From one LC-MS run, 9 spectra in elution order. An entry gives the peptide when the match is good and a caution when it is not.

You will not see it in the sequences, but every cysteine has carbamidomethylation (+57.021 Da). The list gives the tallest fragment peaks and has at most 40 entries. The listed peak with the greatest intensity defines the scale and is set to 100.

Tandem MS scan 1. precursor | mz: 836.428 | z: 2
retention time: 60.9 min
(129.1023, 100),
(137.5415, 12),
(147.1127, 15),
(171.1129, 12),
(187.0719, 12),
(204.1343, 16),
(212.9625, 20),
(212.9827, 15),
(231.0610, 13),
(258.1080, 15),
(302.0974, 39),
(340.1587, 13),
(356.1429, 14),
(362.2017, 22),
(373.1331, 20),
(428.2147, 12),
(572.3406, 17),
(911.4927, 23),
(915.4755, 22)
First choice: DDAAAAKLPEEVVSAGK isolated at M+1
Posterior probability: 0.90
Peak assignments:
- y_1+ +K, 147.1127
- y_2+ +G, 204.1343
- y_4+ +SA, 362.2017
- y_9+, 915.4755
- b_2+ +DD, 231.0610
- b_3+ +A, 302.0974
- b_4+ +A, 373.1331
- y_1-H2O+, 129.1023
- int DAA, 258.1080
- int PEE, 356.1429

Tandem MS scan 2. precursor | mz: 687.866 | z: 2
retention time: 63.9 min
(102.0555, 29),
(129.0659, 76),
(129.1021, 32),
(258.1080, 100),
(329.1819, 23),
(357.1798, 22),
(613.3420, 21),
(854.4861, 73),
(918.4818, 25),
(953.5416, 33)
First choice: AGEVVGIAGLM(+15.99)GAGR isolated at M+1
Posterior probability: 0.80
Peak assignments:
- y_10+, 918.4818
- b_2+ +AG, 129.0659
- b_3+ +E, 258.1080
- b_4+ +V, 357.1798
- y_7-CH4SO+, 613.3420
- y_10-CH4SO+, 854.4861
- a_4+, 329.1819
- imm. E, 102.0555

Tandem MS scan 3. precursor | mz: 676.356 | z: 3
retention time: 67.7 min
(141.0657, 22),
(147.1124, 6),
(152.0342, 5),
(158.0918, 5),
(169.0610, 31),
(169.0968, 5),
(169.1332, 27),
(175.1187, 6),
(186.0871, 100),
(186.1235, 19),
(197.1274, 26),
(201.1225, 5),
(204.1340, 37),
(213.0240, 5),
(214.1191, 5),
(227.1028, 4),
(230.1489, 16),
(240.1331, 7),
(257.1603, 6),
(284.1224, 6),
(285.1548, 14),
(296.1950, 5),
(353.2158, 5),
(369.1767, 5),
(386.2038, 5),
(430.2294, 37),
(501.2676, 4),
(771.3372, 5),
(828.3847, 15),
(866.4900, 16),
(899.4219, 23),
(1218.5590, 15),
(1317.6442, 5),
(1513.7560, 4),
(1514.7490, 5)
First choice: no peptide assigned

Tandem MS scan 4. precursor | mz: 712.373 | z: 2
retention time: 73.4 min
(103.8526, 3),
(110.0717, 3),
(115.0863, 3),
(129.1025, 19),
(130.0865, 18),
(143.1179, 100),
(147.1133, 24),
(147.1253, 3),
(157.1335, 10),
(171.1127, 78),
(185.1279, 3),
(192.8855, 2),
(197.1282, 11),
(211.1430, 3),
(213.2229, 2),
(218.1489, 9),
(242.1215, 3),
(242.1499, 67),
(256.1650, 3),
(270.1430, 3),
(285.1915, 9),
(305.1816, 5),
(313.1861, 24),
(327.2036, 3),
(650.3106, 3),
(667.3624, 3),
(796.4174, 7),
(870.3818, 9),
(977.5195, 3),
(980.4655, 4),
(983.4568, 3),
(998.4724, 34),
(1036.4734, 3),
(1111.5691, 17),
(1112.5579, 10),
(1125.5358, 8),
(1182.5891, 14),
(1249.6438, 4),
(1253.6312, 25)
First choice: AVAAISDELLNSAK + a sodium ion in place of a proton (+21.982 Da) (site open)
Posterior probability: 0.90
Peak assignments:
- y_1+ +K, 147.1133
- y_2+ +A, 218.1489
- y_3+ +S, 305.1816
- y_7+, 796.4174
- y_9+ +SD, 998.4724
- y_10+ +I, 1111.5691
- y_11+ +A, 1182.5891
- y_12+ +A, 1253.6312
- b_2+ +AV, 171.1127
- b_3+ +A, 242.1499
- b_4+ +A, 313.1861
- y_1-H2O+, 129.1025
- y_1-NH3+, 130.0865
- y_9-H2O+, 980.4655
- a_2+, 143.1179
- a_4+, 285.1915
- int AI-CO, 157.1335
- int AI, 185.1279
- int AAI, 256.1650

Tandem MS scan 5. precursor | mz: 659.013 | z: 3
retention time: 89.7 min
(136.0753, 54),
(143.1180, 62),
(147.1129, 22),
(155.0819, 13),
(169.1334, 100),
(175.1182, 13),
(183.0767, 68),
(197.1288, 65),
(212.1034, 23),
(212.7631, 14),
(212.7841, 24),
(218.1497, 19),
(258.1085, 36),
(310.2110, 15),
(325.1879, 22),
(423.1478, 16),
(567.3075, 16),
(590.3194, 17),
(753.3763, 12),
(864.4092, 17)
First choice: EAGIPVIADGGLQYSGDIAK isolated at M+1
Posterior probability: 0.90
Peak assignments:
- y_1+ +K, 147.1129
- y_2+ +A, 218.1497
- y_6+, 590.3194
- y_7+ +Y, 753.3763
- b_3+ +EAG, 258.1085
- b_6+ +IPV, 567.3075
- y_8-NH3+, 864.4092
- b_2-H2O+, 183.0767
- int PV-CO, 169.1334
- int PV, 197.1288
- int IPV, 310.2110
- int YSGD, 423.1478
- imm. Y, 136.0753

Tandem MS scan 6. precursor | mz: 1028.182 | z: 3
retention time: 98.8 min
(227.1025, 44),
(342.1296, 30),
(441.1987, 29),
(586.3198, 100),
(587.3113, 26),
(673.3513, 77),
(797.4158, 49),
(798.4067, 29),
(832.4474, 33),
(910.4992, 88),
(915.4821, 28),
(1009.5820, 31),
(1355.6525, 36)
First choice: IHTSTTGVLVFPEVDEPDEVEISPNDLK isolated at M+2
Posterior probability: 0.90
Peak assignments:
- y_5+, 586.3198
- y_6+ +S, 673.3513
- y_8+ +EI, 915.4821
- b_8+, 797.4158
- b_9+ +L, 910.4992
- int PE, 227.1025
- int DEP, 342.1296
- int PEVD, 441.1987

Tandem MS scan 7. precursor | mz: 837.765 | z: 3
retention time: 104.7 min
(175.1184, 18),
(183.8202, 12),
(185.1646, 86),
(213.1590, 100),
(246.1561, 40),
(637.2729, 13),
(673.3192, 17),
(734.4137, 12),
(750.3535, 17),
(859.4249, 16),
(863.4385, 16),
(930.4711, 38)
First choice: LPNAPIQIEVDDDGGILLSCGSAR isolated at M+1
Posterior probability: 0.90
Peak assignments:
- y_1+ +R, 175.1184
- y_2+ +A, 246.1561
- y_6+, 637.2729
- y_7+ +L, 750.3535
- y_8+ +L, 863.4385
- b_7+, 734.4137

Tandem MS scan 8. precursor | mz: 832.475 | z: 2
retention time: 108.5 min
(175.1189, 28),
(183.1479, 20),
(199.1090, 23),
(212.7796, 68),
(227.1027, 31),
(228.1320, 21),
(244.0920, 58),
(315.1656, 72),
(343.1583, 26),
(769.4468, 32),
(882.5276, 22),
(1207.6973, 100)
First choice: AGDVIPEVLGPVVELR isolated at M+1
Posterior probability: 0.90
Peak assignments:
- y_1+ +R, 175.1189
- y_7+, 769.4468
- y_8+ +L, 882.5276
- y_11+ +PEV, 1207.6973
- b_3+ +AGD, 244.0920
- b_4+ +V, 343.1583
- a_4+, 315.1656
- int PE, 227.1027

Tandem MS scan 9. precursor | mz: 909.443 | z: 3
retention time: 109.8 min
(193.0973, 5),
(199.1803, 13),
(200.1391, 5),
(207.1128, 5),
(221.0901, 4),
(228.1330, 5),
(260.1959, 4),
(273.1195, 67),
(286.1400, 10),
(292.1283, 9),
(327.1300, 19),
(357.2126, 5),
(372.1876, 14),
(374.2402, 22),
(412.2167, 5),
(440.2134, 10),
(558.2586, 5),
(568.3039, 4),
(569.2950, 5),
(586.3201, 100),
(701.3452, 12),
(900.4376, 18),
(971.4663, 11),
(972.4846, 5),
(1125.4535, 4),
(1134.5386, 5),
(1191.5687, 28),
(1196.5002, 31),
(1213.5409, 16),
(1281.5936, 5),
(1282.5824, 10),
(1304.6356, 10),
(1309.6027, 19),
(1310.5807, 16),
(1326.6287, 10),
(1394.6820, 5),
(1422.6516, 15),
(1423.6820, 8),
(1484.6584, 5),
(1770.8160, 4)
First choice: SGQVDAVTTDEAILIGYAAQDPDNLK with a sodium ion in place of a proton (+21.982 Da); the site is not settled
Posterior probability: 0.90
Peak assignments:
- y_2+ +LK, 260.1959
- y_3+ +N, 374.2402
- y_5+ +PD, 586.3201
- y_6+ +D, 701.3452
- y_8+ +AQ, 900.4376
- y_9+ +A, 971.4663
- y_10+ +Y, 1134.5386
- y_11+ +G, 1191.5687
- y_12+ +I, 1304.6356
- b_3+ +SGQ, 273.1195
- b_4+ +V, 372.1876
- b_6+ +DA, 558.2586
- b_11+, 1125.4535
- b_12+ +A, 1196.5002
- b_13+ +I, 1309.6027
- b_14+ +L, 1422.6516
- y_3-NH3+, 357.2126
- y_5-H2O+, 568.3039
- y_5-NH3+, 569.2950
- a_13+, 1281.5936
- a_14+, 1394.6820
- int GY-CO, 193.0973
- int QV-CO, 200.1391
- int GY, 221.0901
- int QV, 228.1330
- int VDA, 286.1400
- int GYA, 292.1283
- int PDN, 327.1300
- int PDNL, 440.2134

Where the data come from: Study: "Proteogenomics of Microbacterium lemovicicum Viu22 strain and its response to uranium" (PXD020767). Organism(s): Microbacterium sp. LEw-1055. Shotgun proteomics of the bacterium Microbacterium lemovicicum Viu22 exposed to 10 µM uranyl nitrate versus an untreated control, sampled at 30 min, 4 h and 24 h. Proteins were identified against a database derived from the strain's complete genome. Experimental condition: strain: Viu22. Proteolytic enzyme: trypsin. Which instrument? Q Exactive HF.